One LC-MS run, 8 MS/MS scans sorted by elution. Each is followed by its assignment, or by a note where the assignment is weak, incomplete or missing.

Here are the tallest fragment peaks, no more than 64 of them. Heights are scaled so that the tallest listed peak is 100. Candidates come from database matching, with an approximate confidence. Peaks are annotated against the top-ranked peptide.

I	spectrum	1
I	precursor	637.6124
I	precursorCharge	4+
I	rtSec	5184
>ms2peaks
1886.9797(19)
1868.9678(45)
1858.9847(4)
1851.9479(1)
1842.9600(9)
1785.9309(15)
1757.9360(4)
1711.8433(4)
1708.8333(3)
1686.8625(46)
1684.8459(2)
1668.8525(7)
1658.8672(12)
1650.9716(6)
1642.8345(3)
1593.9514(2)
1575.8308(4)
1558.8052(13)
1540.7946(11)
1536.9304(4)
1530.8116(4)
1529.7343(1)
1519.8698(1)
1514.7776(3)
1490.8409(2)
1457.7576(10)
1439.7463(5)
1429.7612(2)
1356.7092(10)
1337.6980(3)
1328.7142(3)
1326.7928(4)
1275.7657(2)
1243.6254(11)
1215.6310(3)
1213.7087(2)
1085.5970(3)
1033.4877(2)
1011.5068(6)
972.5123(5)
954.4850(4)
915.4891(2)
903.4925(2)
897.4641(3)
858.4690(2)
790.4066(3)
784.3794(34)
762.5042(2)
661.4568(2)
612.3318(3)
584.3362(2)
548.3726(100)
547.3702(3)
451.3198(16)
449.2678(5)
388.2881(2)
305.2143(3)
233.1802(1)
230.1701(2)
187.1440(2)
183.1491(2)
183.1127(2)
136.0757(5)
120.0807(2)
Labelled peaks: nothing assigned
Proposed sequence: unassigned

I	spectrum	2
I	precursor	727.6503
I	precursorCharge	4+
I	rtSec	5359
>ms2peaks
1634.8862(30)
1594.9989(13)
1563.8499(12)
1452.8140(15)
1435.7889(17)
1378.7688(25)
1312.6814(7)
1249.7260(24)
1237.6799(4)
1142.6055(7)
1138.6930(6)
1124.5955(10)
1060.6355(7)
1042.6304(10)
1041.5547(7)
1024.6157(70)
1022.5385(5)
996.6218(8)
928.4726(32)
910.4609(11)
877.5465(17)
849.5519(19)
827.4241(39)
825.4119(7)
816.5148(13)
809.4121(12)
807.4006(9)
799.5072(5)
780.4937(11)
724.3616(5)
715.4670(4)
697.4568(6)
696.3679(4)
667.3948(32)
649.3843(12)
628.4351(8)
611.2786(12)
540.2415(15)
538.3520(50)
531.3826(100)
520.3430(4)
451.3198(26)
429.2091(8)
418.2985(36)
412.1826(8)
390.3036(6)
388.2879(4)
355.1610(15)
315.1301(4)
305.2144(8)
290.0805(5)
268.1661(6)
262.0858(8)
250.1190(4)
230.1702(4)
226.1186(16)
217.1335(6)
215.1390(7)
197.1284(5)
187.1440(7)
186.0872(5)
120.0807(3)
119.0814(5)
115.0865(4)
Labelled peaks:
451.3198 → y(1) +K(tmtpro)
538.3520 → y(2) +S
667.3948 → y(3) +E
827.4241 → y(4) +C(cam)
928.4726 → y(5) +T
1041.5547 → y(6) +L
1142.6055 → y(7) +T
418.2985 → b(1) +(tmtpro)-I
531.3826 → b(2) +I
628.4351 → b(3) +P
715.4670 → b(4) +S
1042.6304 → b(7) +T(-h2o)PF
520.3430 → y(2)-H2O
649.3843 → y(3)-H2O
809.4121 → y(4)-H2O
910.4609 → y(5)-H2O
1124.5955 → y(7)-H2O
1237.6799 → y(8)-H2O
697.4568 → b(4)-H2O
780.4937 → b(5)-H2O
877.5465 → b(6)-H2O
1024.6157 → b(7)-H2O
1249.7260 → b(9)-H2O
1378.7688 → b(10)-H2O
1435.7889 → b(11)-H2O
1563.8499 → b(12)-H2O
1634.8862 → b(13)-H2O
390.3036 → a(1)
186.0872 → int(GQ)
187.1440 → int(LT-CO)
197.1284 → int(LT-H2O)
215.1390 → int(LT)
226.1186 → int(PQ)
262.0858 → int(TC(cam))
290.0805 → int(C(cam)E)
315.1301 → int(QEG)
355.1610 → int(PQE)
412.1826 → int(PQEG)
540.2415 → int(PQEGQ)
611.2786 → int(PQEGQA)
120.0807 → F immonium
305.2144 → intact tag
Proposed sequence: (tmtpro)-IIPST(-h2o)PFPQEGQALTLTC(cam)ESK(tmtpro)
Match confidence: about even, 50%
Alternatives: (tmtpro)-IIPSTPFPQEGQALT(-h2o)LTC(cam)ESK(tmtpro) (less likely, 20%); (tmtpro)-IIPSTPFPQE(-h2o)GQALTLTC(cam)ESK(tmtpro) (less likely, 10%); other (less likely, 20%)
These differ only in where the modification sits.

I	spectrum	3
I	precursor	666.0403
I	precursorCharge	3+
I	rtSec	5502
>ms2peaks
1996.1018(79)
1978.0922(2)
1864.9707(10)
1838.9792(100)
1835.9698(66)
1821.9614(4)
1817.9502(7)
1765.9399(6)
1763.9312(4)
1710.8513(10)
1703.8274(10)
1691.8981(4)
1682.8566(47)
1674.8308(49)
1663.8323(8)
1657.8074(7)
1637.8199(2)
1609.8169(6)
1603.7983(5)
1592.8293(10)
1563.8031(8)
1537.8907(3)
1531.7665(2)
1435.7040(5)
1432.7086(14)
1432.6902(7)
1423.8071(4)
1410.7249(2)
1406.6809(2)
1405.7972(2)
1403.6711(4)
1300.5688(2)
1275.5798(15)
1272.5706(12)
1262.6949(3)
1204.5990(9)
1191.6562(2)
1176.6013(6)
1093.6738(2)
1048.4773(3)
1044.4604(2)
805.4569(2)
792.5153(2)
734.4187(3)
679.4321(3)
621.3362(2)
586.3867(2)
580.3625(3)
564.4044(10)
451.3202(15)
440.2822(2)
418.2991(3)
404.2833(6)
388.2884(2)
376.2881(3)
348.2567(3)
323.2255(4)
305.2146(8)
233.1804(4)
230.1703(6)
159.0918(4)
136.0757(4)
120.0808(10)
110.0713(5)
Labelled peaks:
451.3202 → y(1) +K(tmtpro)
564.4044 → y(2) +L
679.4321 → y(3) +D
792.5153 → y(4) +I
1191.6562 → y(7) +TFE(na)
1262.6949 → y(8) +A
1592.8293 → y(11) +C(cam)GL
404.2833 → b(1) +(tmtpro)-V
621.3362 → b(3) +C(cam)G
734.4187 → b(4) +L
805.4569 → b(5) +A
1204.5990 → b(8) +TFE(na)
1432.7086 → b(10) +ID
376.2881 → a(1)
1176.6013 → a(8)
1996.1018 → p
120.0808 → F immonium
305.2146 → intact tag
Proposed sequence: (tmtpro)-VC(cam)GLATFEIDLK(tmtpro), carrying a sodium ion in place of a proton (+21.982 Da) at an undetermined site
Match confidence: about even, 40%
Alternatives: other (about even, 60%)

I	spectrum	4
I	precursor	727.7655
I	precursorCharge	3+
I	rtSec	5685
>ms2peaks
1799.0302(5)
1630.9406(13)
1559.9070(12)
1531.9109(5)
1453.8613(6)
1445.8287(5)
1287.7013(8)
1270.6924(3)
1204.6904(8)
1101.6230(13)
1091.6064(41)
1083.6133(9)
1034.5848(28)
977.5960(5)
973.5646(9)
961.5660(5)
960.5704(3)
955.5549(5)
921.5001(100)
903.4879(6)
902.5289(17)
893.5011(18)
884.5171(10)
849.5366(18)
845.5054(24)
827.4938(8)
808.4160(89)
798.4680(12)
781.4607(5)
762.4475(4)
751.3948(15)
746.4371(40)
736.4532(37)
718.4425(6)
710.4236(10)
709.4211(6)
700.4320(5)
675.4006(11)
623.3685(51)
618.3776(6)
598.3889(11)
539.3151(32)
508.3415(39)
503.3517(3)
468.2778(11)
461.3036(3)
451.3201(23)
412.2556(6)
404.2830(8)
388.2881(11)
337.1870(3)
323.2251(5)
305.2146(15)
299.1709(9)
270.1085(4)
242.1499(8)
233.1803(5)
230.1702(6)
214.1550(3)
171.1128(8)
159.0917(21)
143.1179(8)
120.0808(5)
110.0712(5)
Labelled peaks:
451.3201 → y(1) +K(tmtpro)
508.3415 → y(2) +G
623.3685 → y(3) +N(deam)
736.4532 → y(4) +I
849.5366 → y(5) +L
977.5960 → y(6) +Q
468.2778 → b(1) +(tmtpro)-Y
539.3151 → b(2) +A
751.3948 → b(4) +PD
808.4160 → b(5) +G
921.5001 → b(6) +I
1034.5848 → b(7) +I
1091.6064 → b(8) +G
1204.6904 → b(9) +L
1445.8287 → b(11) +QL
718.4425 → y(4)-H2O
960.5704 → y(6)-NH3
903.4879 → b(6)-H2O
893.5011 → a(6)
143.1179 → int(GI-CO)
171.1128 → int(GI)
214.1550 → int(LQ-CO)
242.1499 → int(LQ)
270.1085 → int(PDG)
299.1709 → int(GLQ)
412.2556 → int(IGLQ)
305.2146 → intact tag
Proposed sequence: (tmtpro)-YAPDGIIGLQLIN(deam)GK(tmtpro)
Match confidence: almost certain, 99%

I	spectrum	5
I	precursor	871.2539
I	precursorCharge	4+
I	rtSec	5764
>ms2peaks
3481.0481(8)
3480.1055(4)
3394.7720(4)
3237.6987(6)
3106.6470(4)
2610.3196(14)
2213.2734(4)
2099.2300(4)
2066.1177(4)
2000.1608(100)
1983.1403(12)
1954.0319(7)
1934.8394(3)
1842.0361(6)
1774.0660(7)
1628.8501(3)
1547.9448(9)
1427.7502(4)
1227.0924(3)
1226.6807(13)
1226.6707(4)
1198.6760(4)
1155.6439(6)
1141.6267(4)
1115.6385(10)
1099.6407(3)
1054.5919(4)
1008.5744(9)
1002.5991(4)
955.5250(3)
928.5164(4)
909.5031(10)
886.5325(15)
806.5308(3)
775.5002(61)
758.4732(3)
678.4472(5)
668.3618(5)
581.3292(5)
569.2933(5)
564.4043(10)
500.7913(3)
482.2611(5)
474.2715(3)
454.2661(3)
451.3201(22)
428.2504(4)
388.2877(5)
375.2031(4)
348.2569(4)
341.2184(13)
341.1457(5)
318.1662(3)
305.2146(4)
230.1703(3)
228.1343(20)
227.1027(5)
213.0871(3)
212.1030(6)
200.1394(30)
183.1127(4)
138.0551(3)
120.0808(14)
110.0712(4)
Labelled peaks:
451.3201 → y(1) +K(tmtpro)
564.4043 → y(2) +I
678.4472 → y(3) +N
775.5002 → y(4) +P
1115.6385 → y(7) +NPE
1547.9448 → y(8) +K(tmtpro)
228.1343 → b(2) +NL
341.2184 → b(3) +I
428.2504 → b(4) +S
909.5031 → b(9)
1008.5744 → b(10) +V
1155.6439 → b(11) +F
758.4732 → y(4)-NH3
886.5325 → y(5)-H2O
1983.1403 → y(12)-H2O
200.1394 → a(2)
212.1030 → int(NP)
213.0871 → int(PD)
227.1027 → int(PE)
341.1457 → int(PEN)
375.2031 → int(FLN)
474.2715 → int(VFLN)
482.2611 → int(PDLGV)
581.3292 → int(PDLGVV)
120.0808 → F immonium
305.2146 → intact tag
Proposed sequence: NLISPDLGVVFLNVPENLK(tmtpro)NPEPNIK(tmtpro)
Match confidence: highly likely, 90%

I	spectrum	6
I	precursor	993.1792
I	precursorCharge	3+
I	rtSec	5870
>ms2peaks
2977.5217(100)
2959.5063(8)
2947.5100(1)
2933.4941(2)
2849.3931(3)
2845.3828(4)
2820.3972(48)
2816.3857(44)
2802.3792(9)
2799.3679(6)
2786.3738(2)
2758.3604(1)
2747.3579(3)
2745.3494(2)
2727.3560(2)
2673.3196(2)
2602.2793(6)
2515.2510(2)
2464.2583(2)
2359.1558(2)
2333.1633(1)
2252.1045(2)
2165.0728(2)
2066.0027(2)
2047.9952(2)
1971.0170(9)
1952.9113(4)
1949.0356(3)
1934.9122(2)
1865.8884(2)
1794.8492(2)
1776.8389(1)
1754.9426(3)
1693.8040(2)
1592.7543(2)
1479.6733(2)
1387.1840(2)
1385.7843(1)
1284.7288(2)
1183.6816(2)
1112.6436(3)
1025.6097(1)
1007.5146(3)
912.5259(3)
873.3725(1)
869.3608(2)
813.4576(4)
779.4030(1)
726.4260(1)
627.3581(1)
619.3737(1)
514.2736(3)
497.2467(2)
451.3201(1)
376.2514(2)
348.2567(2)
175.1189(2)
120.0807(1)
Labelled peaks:
175.1189 → y(1) +R
514.2736 → y(4) +PQN
627.3581 → y(5) +L
726.4260 → y(6) +V
813.4576 → y(7) +S
912.5259 → y(8) +V
1025.6097 → y(9) +I
1112.6436 → y(10) +S
1183.6816 → y(11) +A
1284.7288 → y(12) +T
1385.7843 → y(13) +T
1971.0170 → y(18)
2359.1558 → y(21) +C(cam)ID
2515.2510 → y(23) +GV
2602.2793 → y(24) +S
376.2514 → b(1) +(tmtpro)-A
619.3737 → b(4) +SGV
779.4030 → b(5) +C(cam)
1007.5146 → b(7) +ID
1479.6733 → b(11)
1592.7543 → b(12) +L
1693.8040 → b(13) +T
1794.8492 → b(14) +T
1865.8884 → b(15) +A
1952.9113 → b(16) +S
2066.0027 → b(17) +I
2165.0728 → b(18) +V
2252.1045 → b(19) +S
2464.2583 → b(21) +VL
497.2467 → y(4)-NH3
1776.8389 → b(14)-H2O
1934.9122 → b(16)-H2O
2047.9952 → b(17)-H2O
2333.1633 → b(20)-H2O
2786.3738 → b(24)-NH3
348.2567 → a(1)
2977.5217 → p
120.0807 → F immonium
Proposed sequence: (tmtpro)-ASGVC(cam)IDSESFLTTASIVSVLPQNR with a sodium ion in place of a proton (+21.982 Da) (unlocalised)
Match confidence: highly likely, 90%

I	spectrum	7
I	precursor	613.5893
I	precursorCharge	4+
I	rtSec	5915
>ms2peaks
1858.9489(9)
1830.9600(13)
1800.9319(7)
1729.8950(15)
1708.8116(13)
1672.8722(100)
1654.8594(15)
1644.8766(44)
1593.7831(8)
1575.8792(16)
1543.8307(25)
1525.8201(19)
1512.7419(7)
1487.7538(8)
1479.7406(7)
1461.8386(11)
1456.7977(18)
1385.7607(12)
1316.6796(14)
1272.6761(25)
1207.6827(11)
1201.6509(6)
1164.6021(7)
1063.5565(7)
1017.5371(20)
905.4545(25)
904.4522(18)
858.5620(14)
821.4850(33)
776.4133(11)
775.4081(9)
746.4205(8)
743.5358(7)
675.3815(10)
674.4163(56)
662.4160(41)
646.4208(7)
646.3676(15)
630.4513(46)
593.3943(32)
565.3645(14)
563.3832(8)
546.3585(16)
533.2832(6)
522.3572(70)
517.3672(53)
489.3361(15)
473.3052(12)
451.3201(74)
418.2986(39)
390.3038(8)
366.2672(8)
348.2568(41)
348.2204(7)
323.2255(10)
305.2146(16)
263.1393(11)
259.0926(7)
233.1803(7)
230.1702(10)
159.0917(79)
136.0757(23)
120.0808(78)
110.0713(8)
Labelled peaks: nothing assigned
Proposed sequence: unidentified

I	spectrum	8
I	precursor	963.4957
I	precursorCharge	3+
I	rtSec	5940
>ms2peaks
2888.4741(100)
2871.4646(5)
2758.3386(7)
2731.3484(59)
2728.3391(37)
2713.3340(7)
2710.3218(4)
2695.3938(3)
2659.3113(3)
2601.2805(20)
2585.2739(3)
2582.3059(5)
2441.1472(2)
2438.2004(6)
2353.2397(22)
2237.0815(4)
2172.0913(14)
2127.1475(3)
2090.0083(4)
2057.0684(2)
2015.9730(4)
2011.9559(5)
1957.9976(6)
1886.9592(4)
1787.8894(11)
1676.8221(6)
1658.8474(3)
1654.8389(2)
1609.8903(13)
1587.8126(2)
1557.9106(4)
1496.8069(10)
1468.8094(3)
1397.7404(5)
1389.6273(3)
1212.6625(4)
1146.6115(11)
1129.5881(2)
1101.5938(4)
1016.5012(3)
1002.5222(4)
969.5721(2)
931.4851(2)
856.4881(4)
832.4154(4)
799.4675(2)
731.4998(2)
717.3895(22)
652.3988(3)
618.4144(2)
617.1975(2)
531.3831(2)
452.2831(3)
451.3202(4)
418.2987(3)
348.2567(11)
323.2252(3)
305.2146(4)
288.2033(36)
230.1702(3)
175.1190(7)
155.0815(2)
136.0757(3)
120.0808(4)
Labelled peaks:
175.1190 → y(1) +R
288.2033 → y(2) +L
717.3895 → y(7)
832.4154 → y(8) +D
931.4851 → y(9) +V
1002.5222 → y(10) +A
1101.5938 → y(11) +V
1654.8389 → y(18)
2090.0083 → y(23)
2237.0815 → y(24) +F
452.2831 → b(1) +(tmtpro)-F
652.3988 → b(3) +SL
799.4675 → b(4) +F
856.4881 → b(5) +G
969.5721 → b(6) +L
1587.8126 → b(14)
1658.8474 → b(15) +A
1787.8894 → b(16) +E
1886.9592 → b(17) +V
1957.9976 → b(18) +A
2057.0684 → b(19) +V
2172.0913 → b(20) +D
2601.2805 → b(25)
2015.9730 → y(22)-NH3
2888.4741 → p
120.0808 → F immonium
305.2146 → intact tag
Proposed sequence: (tmtpro)-FSLFGLGGEPAGGAAEVAVDGGTVDLR and a sodium ion in place of a proton (+21.982 Da), position not fixed by the fragments
Match confidence: highly likely, 90%

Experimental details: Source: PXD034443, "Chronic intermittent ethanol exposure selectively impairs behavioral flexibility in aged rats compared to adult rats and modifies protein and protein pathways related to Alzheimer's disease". Derived from Rattus norvegicus. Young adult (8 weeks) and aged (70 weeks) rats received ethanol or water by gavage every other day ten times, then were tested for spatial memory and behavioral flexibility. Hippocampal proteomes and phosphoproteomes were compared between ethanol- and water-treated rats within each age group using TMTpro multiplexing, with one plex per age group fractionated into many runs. Experimental condition: material: hippocampus; time: aged (70 weeks old at start); tmt mix: ethanol gavage and water gavage rats; fraction: 9. Proteins were cut into peptides with trypsin. Which instrument? Q Exactive HF.